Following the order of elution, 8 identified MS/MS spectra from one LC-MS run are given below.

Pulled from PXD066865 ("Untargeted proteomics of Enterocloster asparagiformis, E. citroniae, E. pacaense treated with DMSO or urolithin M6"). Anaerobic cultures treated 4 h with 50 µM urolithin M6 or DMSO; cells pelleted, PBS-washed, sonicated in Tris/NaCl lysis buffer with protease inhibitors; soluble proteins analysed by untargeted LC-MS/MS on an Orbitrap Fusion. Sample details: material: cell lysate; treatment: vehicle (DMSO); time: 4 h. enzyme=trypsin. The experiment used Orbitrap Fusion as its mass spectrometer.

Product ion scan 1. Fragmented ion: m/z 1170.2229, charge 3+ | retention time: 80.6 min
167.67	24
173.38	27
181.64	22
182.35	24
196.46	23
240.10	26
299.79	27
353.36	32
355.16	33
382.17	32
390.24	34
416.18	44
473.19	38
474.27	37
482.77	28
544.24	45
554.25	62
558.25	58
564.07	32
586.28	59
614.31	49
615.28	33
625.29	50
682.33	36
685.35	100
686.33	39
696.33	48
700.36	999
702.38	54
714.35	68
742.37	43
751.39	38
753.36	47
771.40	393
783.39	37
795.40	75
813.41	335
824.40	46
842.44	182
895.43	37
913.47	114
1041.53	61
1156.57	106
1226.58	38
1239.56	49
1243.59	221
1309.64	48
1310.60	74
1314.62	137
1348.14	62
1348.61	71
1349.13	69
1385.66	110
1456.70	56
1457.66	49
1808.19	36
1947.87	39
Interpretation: AVVSEQAGAPEQAAGQAAASEQAAASDQAAAPEQQAK selected as M+1
Match confidence: strong, 85%
Alternatives: nothing close
Molecular formula: C143H231N45O58; Source protein: Ribonuclease J (WMQ36_02705, A0ABV1D0F7)
Assigned peaks: 416.18 is internal-SEQA; 474.27 is y4; 554.25 is internal-PEQQA; 586.28 is y5-NH3; 614.31 is b6; 685.35 is b7; 700.36 is y6; 742.37 is b8; 771.40 is y7; 795.40 is b9-H2O; 813.41 is b9; 842.44 is y8; 913.47 is y9; 1041.53 is y10; 1243.59 is y12; 1309.64 is b14; 1314.62 is y13; 1385.66 is y14; 1456.70 is y15

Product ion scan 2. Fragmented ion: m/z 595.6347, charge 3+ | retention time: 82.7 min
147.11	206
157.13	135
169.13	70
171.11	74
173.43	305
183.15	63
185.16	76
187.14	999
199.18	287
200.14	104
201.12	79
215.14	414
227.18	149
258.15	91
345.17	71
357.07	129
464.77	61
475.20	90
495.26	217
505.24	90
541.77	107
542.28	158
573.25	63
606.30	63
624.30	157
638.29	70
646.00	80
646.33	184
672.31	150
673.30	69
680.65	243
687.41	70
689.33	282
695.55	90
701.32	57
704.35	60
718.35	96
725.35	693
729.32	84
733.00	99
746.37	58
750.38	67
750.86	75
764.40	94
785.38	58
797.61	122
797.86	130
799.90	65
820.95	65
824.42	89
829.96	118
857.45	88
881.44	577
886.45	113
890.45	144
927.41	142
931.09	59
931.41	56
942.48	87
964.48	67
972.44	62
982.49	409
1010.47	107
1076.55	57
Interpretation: TLVNNM[Oxidation]ITGVTEGYQK selected as M+1
Match confidence: very strong, 99%
Alternatives: nothing close
Molecular formula: C76H126N20O27S; Source protein: Large ribosomal subunit protein uL6 (rplF, C0CVH2)
Assigned peaks: 147.11 is y1; 187.14 is a2; 201.12 is internal-VT; 215.14 is b2; 258.15 is y2-NH3; 475.20 is internal-VNNM[Oxidation]; 495.26 is y4; 606.30 is y5-H2O; 624.30 is y5; 672.31 is b6-NH3; 689.33 is b6; 725.35 is y6; 785.38 is y14 2+; 824.42 is y7; 881.44 is y8; 886.45 is b8-NH3; 942.48 is b9-H2O; 964.48 is y9-H2O; 982.49 is y9

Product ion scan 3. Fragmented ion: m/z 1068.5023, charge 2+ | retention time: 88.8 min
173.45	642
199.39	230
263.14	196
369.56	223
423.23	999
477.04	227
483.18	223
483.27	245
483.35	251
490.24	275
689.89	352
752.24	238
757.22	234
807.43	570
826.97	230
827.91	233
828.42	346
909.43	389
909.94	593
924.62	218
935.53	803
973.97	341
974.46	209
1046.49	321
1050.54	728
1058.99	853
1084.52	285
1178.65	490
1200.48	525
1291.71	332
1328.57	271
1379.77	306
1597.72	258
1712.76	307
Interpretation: TSEYC[+58.0055]DSLKDKGLVDTFR selected as M+1
Match confidence: strong, 90%
Alternatives: nothing close
Source protein: Glycerol kinase (glpK, A0ABV1DC33)
Assigned peaks: 423.23 is y3; 689.89 is y12 2+; 757.22 is b6; 807.43 is y7; 827.91 is y14 2+; 909.43 is y15 2+; 909.94 is y15 2+ M+1; 935.53 is y8; 973.97 is y16 2+; 1050.54 is y9; 1058.99 is parent-H2O 2+; 1178.65 is y10; 1200.48 is b10; 1328.57 is b11; 1597.72 is b14; 1712.76 is b15

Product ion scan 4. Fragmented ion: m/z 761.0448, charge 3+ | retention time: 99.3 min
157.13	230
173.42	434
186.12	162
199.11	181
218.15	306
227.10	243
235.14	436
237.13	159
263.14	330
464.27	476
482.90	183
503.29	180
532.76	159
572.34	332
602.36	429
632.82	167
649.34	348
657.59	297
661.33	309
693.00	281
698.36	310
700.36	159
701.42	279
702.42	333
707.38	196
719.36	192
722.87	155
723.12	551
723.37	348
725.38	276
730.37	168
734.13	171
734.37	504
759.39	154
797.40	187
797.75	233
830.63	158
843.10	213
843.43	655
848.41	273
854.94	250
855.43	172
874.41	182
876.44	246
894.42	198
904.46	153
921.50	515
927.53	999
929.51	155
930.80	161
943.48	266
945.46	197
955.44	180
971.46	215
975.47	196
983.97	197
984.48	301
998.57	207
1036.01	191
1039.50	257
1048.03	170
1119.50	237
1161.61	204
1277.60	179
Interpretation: GVITDKNETC[+58.0055]YAPEVVSAIGR selected as M+1
Match confidence: strong, 90%
Alternatives: nothing close
Source protein: Pyridine nucleotide-disulfide oxidoreductase (CLOSTASPAR_00779, C0CUX8)
Assigned peaks: 464.27 is y9 2+; 503.29 is y5; 602.36 is y6; 701.42 is y7; 702.42 is y7 M+1; 927.53 is y9; 955.44 is y17 2+; 998.57 is y10; 1119.50 is b10; 1161.61 is y11

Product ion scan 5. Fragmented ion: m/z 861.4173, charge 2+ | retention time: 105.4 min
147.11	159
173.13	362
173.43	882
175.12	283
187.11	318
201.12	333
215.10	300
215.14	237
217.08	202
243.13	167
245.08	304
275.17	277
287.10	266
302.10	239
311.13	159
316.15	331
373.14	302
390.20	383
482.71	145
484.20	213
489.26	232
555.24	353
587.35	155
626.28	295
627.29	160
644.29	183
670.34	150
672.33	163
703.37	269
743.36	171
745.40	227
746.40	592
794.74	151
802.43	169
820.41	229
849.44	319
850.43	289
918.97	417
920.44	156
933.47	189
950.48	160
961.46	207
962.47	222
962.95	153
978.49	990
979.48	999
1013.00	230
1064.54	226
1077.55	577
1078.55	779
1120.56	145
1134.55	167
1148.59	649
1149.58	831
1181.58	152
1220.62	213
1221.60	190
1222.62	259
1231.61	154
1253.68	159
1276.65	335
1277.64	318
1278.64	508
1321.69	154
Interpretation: SLDEGAAVEFDVVN[Deamidated]GAK
Match confidence: very strong, 99%
Alternatives: nothing close
Molecular formula: C74H116N18O29; Source protein: Cold-shock DNA-binding domain protein (CLOSTASPAR_04399, C0D553)
Assigned peaks: 147.11 is y1; 173.13 is a2; 201.12 is b2; 275.17 is y3; 302.10 is internal-DEG; 316.15 is b3; 373.14 is internal-DEGA; 390.20 is y4; 484.20 is b5-H2O; 489.26 is y5; 555.24 is b6-H2O; 626.28 is b7-H2O; 644.29 is b7; 703.37 is y7; 743.36 is b8; 850.43 is y8; 961.46 is y9-H2O; 962.47 is y9-H2O M+1; 979.48 is y9; 1078.55 is y10; 1149.58 is y11; 1220.62 is y12; 1277.64 is y13

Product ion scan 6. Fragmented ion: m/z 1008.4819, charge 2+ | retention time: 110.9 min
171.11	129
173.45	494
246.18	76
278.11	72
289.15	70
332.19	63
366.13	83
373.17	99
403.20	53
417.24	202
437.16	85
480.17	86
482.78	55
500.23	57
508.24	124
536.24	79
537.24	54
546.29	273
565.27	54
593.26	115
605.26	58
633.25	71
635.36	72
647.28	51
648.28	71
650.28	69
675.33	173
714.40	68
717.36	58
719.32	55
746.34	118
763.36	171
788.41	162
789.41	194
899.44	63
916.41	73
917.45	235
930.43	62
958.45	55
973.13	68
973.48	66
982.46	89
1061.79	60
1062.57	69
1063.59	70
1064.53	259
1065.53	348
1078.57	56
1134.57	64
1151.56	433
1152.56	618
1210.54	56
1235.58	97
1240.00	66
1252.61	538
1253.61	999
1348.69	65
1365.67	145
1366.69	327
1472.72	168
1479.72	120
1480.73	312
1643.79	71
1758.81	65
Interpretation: AVSDYNLTSFELEEGNVK selected as M+1
Match confidence: very strong, 99%
Alternatives: nothing close
Molecular formula: C88H135N21O33; Source protein: Biotin carboxyl carrier protein of acetyl-CoA carboxylase (accB, C0CVZ0)
Assigned peaks: 171.11 is b2; 246.18 is y2; 373.17 is b4; 417.24 is y4; 480.17 is internal-SDYN; 508.24 is a5; 536.24 is b5; 546.29 is y5; 633.25 is b6-NH3; 650.28 is b6; 675.33 is y6; 746.34 is b7-NH3; 763.36 is b7; 788.41 is y7; 789.41 is y7 M+1; 899.44 is y8-H2O; 917.45 is y8; 1064.53 is y9; 1065.53 is y9 M+1; 1151.56 is y10; 1152.56 is y10 M+1; 1210.54 is b11-NH3; 1235.58 is y11-NH3; 1252.61 is y11; 1253.61 is y11 M+1; 1365.67 is y12; 1479.72 is y13; 1480.73 is y13 M+1

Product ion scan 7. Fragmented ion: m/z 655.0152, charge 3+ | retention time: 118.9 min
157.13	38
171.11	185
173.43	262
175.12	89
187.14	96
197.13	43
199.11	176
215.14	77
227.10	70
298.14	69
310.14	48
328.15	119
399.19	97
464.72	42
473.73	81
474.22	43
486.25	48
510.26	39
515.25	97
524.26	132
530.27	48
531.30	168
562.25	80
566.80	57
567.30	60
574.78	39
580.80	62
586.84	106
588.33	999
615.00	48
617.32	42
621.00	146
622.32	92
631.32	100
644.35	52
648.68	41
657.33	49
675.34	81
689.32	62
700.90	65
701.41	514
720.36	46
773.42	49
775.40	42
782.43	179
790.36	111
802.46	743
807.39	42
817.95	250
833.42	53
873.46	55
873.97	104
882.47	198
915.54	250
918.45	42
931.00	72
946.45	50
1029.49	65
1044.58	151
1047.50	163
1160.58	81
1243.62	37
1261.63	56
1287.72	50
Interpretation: TPEAYLDKEITIGGWIR selected as M+1
Match confidence: very strong, 99%
Alternatives: nothing close
Molecular formula: C90H140N22O27; Source protein: Asparagine--tRNA ligase (asnS, C0CUR9)
Assigned peaks: 171.11 is a2; 175.12 is y1; 187.14 is internal-IT-CO; 197.13 is internal-IT-H2O; 199.11 is b2; 215.14 is internal-IT; 227.10 is internal-PE; 298.14 is internal-PEA; 310.14 is b3-H2O; 328.15 is b3; 399.19 is b4; 486.25 is internal-LDKE; 515.25 is b9-H2O 2+; 524.26 is b9 2+; 531.30 is y4; 562.25 is b5; 580.80 is b10 2+; 586.84 is y10 2+; 588.33 is y5; 621.00 is y16 3+; 622.32 is b11-H2O 2+; 631.32 is b11 2+; 644.35 is y11 2+; 648.68 is parent-H2O 3+; 657.33 is b6-H2O; 675.34 is b6; 689.32 is internal-PEAYLD; 700.90 is y12 2+; 701.41 is y6; 782.43 is y13 2+; 790.36 is b7; 802.46 is y7; 817.95 is y14 2+; 873.46 is y15-H2O 2+; 882.47 is y15 2+; 915.54 is y8; 918.45 is b8; 931.00 is y16 2+; 1029.49 is b9-H2O; 1044.58 is y9; 1047.50 is b9; 1160.58 is b10; 1243.62 is b11-H2O; 1261.63 is b11; 1287.72 is y11

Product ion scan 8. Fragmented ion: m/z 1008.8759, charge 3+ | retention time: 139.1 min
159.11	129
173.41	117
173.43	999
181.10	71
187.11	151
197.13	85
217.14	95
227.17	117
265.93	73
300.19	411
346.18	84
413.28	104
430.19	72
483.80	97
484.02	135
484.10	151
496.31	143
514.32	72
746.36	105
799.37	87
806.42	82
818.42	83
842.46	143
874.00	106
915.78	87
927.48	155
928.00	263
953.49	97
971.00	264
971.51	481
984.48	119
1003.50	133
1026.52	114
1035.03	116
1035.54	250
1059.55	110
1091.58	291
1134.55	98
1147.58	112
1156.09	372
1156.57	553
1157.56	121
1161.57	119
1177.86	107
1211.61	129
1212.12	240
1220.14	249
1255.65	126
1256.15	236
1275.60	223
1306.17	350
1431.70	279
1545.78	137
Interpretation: SVLLTAQELQSPVILGVSEGAGKYMTGFK selected as M+1
Match confidence: very strong, 99%
Alternatives: nothing close
Molecular formula: C136H223N33O42S; Source protein: Fructose-1,6-bisphosphate aldolase, class II (fba, C0CU23)
Assigned peaks: 159.11 is a2; 187.11 is b2; 197.13 is internal-PV; 227.17 is internal-LL; 300.19 is b3; 413.28 is b4; 430.19 is internal-TAQE; 496.31 is b5-H2O; 514.32 is b5; 746.36 is y6; 842.46 is b8; 927.48 is y18 2+; 971.00 is y19 2+; 971.51 is y19 2+ M+1; 1026.52 is y20-NH3 2+; 1035.03 is y20 2+; 1035.54 is y20 2+ M+1; 1059.55 is y10; 1091.58 is y21 2+; 1147.58 is y22-NH3 2+; 1156.09 is y22 2+; 1211.61 is y23-NH3 2+; 1220.14 is y23 2+; 1255.65 is y24 2+; 1256.15 is y24 2+ M+1; 1275.60 is y12; 1306.17 is y25 2+; 1431.70 is y14